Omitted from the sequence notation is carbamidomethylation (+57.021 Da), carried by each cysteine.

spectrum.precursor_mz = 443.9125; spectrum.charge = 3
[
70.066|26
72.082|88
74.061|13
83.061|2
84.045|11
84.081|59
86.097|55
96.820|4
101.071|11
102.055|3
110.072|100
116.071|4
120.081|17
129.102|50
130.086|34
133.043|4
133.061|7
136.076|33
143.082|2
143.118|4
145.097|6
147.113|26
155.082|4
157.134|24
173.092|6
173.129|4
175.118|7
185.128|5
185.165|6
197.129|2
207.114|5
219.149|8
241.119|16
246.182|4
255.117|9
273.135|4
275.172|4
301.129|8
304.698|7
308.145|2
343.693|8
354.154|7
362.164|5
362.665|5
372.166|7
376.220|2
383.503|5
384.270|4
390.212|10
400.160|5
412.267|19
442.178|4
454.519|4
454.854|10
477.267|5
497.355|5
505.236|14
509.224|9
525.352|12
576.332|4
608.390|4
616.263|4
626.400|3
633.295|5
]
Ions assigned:
| m/z | ion |
|---|---|
| 175.12 | y1 +R |
| 390.21 | y3 +SQ |
| 505.24 | y4 +D |
| 633.30 | y5 +Q |
| 412.27 | b4 |
| 525.35 | b5 +I |
| 626.40 | b6 +T |
| 616.26 | y5-17 |
| 308.15 | y5-18^2 |
| 608.39 | b6-18 |
| 304.70 | b6-18^2 |
| 384.27 | a4 |
| 497.36 | a5 |
| 74.06 | imm. T |
| 84.05 | imm. Q-17 |
| 86.10 | imm. L/I |
| 101.07 | imm. Q |
Candidate peptides: {"RLAAITAQDSQR": 0.99}
Formula: C54H96N20O19
Monoisotopic mass: 1328.7161 Da
Precursor error: -0.3 ppm
Matched intensity: 22%
Organism: Escherichia coli
Neutral mass: 1328.716 Da
Residues whose order the peaks leave open: R1-A4, S10-Q11
Probable second peptide in the scan: AIQVTTGAK, charge 2, m/z 444.76; its peaks: y1 147.11, b2 185.13, y3 275.17, y4 376.22, y5 477.27, y6 576.33

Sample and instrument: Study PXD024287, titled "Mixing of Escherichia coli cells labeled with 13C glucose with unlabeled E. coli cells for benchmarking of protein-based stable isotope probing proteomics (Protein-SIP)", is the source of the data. Sampled organism(s): Escherichia coli. Conditions of this sample: strain: K-12; material: cell pellet; medium: M9 minimal medium with glucose. The sample was digested using trypsin. Run on Q Exactive Plus, fragmented with HCD.